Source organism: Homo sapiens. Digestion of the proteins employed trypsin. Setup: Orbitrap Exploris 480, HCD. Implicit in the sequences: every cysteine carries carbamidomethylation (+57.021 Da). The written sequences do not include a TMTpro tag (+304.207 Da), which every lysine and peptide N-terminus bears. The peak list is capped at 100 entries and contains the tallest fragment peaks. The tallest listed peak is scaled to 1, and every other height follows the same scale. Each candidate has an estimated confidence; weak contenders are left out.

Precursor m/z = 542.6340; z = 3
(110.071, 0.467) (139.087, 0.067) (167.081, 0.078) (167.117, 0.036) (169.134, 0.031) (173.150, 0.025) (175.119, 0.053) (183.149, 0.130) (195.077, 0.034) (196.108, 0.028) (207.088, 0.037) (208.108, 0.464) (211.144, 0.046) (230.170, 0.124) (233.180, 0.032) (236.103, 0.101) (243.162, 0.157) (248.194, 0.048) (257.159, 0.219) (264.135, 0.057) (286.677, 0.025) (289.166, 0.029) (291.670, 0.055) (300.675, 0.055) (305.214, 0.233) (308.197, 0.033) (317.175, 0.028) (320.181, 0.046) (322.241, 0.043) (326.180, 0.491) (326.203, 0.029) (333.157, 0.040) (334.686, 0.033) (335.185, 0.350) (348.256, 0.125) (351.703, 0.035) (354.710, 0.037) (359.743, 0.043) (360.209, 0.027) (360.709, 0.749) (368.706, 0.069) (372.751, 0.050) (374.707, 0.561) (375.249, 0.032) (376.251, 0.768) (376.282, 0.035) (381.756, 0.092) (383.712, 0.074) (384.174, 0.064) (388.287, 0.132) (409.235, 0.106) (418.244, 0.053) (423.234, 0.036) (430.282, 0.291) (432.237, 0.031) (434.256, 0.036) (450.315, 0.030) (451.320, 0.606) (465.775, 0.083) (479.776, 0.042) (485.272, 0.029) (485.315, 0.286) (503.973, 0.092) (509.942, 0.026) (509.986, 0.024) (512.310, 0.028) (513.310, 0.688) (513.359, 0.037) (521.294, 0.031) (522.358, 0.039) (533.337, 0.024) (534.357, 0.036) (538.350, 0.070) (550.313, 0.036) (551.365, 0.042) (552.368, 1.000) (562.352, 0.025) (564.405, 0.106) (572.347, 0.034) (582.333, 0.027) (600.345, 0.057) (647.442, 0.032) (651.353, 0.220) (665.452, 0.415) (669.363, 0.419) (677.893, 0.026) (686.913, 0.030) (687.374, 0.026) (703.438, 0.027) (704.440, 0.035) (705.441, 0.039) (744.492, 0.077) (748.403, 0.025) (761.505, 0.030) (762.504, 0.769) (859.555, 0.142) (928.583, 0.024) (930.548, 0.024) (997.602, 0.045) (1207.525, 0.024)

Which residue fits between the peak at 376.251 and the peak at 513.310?
The gap equals 137.059 and corresponds to histidine (H), which has a residue mass of 137.059.

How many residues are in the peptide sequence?
Number of residues: 9.

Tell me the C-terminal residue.
Lysine, symbol K.

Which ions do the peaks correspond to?
ion	m/z
y2	552.37
y4	762.50
b1	376.25
b2	513.31
y1	451.32
imm(H)	110.07
b4-98	669.36
y3	665.45
b4-98(2+)	335.19
y5(2+)	430.28
a2	485.32
cleaved tag	305.21
b2(2+)	257.16
y5	859.56
int PL-28	183.15
a1	348.26
y4(2+)	381.76
y4-18	744.49
b5-98(2+)	383.71
b4(2+)	384.17
b3	600.35
b3(2+)	300.68
b3-18(2+)	291.67
y4-18(2+)	372.75
int PL	211.14
y2-18	534.36
a3	572.35
int PPL	308.20
y3-18	647.44
b6-98(2+)	432.24
b3-18	582.33
y6-98	928.58

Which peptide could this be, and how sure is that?
AHSS(+79.97)PPLTK (0.98)

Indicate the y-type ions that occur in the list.
y1, y2, y3, y4 and y5.

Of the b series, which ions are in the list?
b1, b2, b3 and b4.